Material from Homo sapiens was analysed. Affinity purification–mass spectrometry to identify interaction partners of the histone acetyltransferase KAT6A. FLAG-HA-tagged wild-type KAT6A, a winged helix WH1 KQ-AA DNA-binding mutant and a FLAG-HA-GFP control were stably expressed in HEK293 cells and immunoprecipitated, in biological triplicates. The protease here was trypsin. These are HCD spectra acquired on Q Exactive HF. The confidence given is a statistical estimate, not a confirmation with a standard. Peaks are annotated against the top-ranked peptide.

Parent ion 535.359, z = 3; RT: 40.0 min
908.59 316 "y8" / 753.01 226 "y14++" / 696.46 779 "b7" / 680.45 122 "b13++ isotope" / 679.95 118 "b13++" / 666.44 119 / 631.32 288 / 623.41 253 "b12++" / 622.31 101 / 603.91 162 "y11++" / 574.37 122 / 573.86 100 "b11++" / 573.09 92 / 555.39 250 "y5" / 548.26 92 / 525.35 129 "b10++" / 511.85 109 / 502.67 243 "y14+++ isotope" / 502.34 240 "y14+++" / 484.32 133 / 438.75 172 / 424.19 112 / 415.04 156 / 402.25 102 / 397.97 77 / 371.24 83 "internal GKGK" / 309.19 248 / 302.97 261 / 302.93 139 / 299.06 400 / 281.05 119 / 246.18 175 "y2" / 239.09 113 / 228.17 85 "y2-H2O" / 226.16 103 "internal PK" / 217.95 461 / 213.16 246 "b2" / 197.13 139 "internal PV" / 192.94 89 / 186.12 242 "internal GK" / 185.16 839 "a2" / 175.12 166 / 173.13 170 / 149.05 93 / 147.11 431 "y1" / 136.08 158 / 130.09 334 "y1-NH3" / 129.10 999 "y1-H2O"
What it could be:
#1 VLGKGKLPKQPVIVK 99%
Modified residues: none; Share of listed intensity explained: 62%; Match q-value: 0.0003; Source protein: Large ribosomal subunit protein uL15 (RPL27A, P46776); Species: Homo sapiens; Observed mass: 1603.055 Da; Order taken from the database: G3-K4, G5-L7, P8-Q10